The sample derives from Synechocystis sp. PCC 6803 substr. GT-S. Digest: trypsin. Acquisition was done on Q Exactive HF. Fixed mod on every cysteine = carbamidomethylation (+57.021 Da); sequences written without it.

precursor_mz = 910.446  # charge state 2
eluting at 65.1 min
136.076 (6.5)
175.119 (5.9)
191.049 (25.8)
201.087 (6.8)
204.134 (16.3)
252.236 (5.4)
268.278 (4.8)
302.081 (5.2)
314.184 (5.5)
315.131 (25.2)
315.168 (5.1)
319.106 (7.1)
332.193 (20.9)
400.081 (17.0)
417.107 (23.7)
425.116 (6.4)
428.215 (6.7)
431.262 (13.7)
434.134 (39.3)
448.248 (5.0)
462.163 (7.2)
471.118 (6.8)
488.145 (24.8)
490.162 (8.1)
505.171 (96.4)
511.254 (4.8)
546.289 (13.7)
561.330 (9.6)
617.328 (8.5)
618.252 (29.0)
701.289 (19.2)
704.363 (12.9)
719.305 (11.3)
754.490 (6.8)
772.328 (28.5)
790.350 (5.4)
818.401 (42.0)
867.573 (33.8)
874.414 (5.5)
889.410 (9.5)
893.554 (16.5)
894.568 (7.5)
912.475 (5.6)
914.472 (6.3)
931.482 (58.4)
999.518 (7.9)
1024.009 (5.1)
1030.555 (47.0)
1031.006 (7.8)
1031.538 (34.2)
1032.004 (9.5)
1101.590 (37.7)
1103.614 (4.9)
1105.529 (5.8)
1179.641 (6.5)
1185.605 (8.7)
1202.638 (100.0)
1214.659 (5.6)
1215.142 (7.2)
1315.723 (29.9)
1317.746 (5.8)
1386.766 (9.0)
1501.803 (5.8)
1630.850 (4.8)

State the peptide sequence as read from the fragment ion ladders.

At charge 2+, a precursor m/z of 910.446 gives a neutral mass of 1818.877 Da.

From a start of water plus a proton (19.018), the y ions read from the C-terminal end:
y2 204.134: +185.116 = a gap, perhaps G + K
y3 332.193: +128.059 = Q
y4 431.262: +99.069 = V
y5 546.289: +115.027 = D
y6 617.328: +71.039 = A
y7 704.363: +87.035 = S
y8 818.401: +114.038 = N
y9 931.482: +113.081 = L/I
y10 1030.555: +99.073 = V
y11 1101.590: +71.035 = A
y12 1202.638: +101.048 = T
y13 1315.723: +113.085 = L/I
y14 1386.766: +71.043 = A
Taking the last y ion from MH+ leaves 433.12 = a gap, left open

Start at 1.007 (a proton) and follow the b series from the N-terminus:
b1 191.049: +190.042 = M(+15.99) with the terminal +43.01
b2 319.106: +128.057 = Q
b3 434.134: +115.028 = D
b4 505.171: +71.037 = A
b5 618.252: +113.081 = L/I
b6 719.305: +101.053 = T
b8 889.410: +170.105 = a gap, perhaps A + V, or G + L/I

Reading, N- to C-terminus: (+43.01)-M(+15.99)QDALTAVLNSADVQ{185.116} (unresolved stretches are given as masses). Any L could be I.

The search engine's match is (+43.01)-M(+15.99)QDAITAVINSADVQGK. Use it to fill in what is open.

GK accounts for the 185.116 gap (calc. 185.116).
Peptide mass: 1818.878 Da (calculated).

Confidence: 90%
Peak annotations: [(204.134, "y_2"), (332.193, "y_3"), (431.262, "y_4"), (546.289, "y_5"), (617.328, "y_6"), (704.363, "y_7"), (818.401, "y_8"), (931.482, "y_9"), (1030.555, "y_10"), (1101.590, "y_11"), (1202.638, "y_12"), (1315.723, "y_13"), (1386.766, "y_14"), (191.049, "b_1"), (319.106, "b_2"), (434.134, "b_3"), (505.171, "b_4"), (618.252, "b_5"), (719.305, "b_6"), (889.410, "b_8"), (314.184, "y_3-18"), (315.168, "y_3-17"), (1185.605, "y_12-17"), (302.081, "b_2-17"), (417.107, "b_3-17"), (488.145, "b_4-17"), (701.289, "b_6-18"), (772.328, "b_7-18"), (315.131, "int. QDA"), (428.215, "int. QDAI")]